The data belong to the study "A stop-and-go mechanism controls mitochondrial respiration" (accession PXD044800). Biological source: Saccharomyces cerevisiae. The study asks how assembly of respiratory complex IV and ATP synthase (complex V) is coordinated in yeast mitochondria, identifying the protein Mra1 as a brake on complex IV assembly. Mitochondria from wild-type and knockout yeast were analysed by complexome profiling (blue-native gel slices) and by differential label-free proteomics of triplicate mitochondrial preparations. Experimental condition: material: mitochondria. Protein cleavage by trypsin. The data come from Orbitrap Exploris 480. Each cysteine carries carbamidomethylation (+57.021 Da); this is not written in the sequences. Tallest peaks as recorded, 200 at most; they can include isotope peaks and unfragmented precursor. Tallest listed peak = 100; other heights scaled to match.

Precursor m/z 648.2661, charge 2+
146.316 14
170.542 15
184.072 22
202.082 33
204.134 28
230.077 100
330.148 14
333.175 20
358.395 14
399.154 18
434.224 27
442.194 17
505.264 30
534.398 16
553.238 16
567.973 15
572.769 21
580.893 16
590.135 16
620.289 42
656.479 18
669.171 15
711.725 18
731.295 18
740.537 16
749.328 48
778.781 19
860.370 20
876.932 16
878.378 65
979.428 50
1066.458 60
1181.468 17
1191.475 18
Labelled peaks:
y2+	204.134
y3+	333.175
y4+	434.224
y5+	505.264
y6+	620.289
y7+	749.328
y8+	878.378
y9+	979.428
y10+	1066.458
y11+	1181.468
b2+	230.077
y8-H2O+	860.370
a2+	202.082
Sequences that fit:
* NDSTEEDATEGK (99%)
Calculated mass: 1294.5161 Da | Share of listed intensity explained: 61% | Backbone bonds with an ion: 10 of 11 | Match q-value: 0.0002 | From protein: Phosphatidylserine decarboxylase proenzyme 1, mitochondrial (PSD1, P39006) | Location: 98-109 | Precursor neutral mass: 1294.518 Da